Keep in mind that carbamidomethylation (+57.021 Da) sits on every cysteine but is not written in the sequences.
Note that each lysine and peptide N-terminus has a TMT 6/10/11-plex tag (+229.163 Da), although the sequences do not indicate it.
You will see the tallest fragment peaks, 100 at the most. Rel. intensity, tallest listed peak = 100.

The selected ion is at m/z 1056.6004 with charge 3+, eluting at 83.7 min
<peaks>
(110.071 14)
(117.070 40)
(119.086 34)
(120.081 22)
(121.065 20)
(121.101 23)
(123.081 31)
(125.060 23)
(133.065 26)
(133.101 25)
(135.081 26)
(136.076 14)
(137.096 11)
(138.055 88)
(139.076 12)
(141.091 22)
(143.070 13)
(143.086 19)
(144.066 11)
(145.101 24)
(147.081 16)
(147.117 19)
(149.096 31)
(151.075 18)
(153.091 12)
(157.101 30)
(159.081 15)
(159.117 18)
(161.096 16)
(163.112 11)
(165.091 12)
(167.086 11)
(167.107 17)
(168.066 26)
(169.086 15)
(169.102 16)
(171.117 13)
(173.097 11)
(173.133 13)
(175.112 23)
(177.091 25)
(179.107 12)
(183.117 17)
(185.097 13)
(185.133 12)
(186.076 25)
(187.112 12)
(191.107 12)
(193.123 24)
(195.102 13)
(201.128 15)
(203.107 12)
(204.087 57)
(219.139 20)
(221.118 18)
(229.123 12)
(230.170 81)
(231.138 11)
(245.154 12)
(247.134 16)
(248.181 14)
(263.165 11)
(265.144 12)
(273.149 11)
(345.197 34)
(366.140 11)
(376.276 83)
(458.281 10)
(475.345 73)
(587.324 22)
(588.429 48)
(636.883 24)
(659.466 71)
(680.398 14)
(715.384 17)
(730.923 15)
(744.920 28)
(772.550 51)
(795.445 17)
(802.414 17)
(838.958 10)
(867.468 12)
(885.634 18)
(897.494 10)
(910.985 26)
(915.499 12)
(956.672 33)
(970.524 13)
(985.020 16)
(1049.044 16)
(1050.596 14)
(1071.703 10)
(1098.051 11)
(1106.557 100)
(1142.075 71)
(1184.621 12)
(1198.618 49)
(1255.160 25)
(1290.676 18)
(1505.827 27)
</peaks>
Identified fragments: y(1) +K = 376.28; y(2) +V = 475.35; y(3) +I = 588.43; y(4) +A = 659.47; y(5) +L = 772.55; y(6) +L = 885.63; y(7) +A = 956.67; y(8) +D = 1071.70; b(1) +D = 345.20; b(2) +I = 458.28; b(3) +E = 587.32; b(4) +Q = 715.38; b(5) +S = 802.41; b(6) +I = 915.50; b(7)²⁺ +K = 636.88; b(8)²⁺ +S = 680.40; b(9)²⁺ +E = 744.92; b(10)²⁺ +T = 795.45; b(11)²⁺ +S = 838.96; b(12)²⁺ +G = 867.47; b(13)²⁺ +S = 910.99; b(15)²⁺ +FE = 1049.04; b(16)²⁺ +D = 1106.56; b(17)²⁺ +A = 1142.08; b(18)²⁺ +L = 1198.62; b(19)²⁺ +L = 1255.16; b(20)²⁺ +A = 1290.68; b(6)-H2O = 897.49; b(16)-NH3²⁺ = 1098.05; precursor-H2O³⁺ = 1050.60; imm F = 120.08; whole tag = 230.17
Proposed sequence: DIEQSIKSETSGSFEDALLAIVK
How sure: confident
Other contenders: none in contention
Modifications: only the fixed ones; Formula: C132[13C]12H238N29[15N]3O46; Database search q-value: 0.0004; Observed mass: 3166.779 Da

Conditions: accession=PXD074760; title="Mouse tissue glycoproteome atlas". The sample is from Mus musculus. Recorded for this sample: strain: C57BL/6N; material: small intestine; extract: glycopeptide enriched (ZIC-HILIC); sex: 5 male and 5 female mice plus pooled reference in one TMT set. Enzymatic digestion was performed using trypsin. Data were collected with HCD fragmentation on Orbitrap Exploris 240.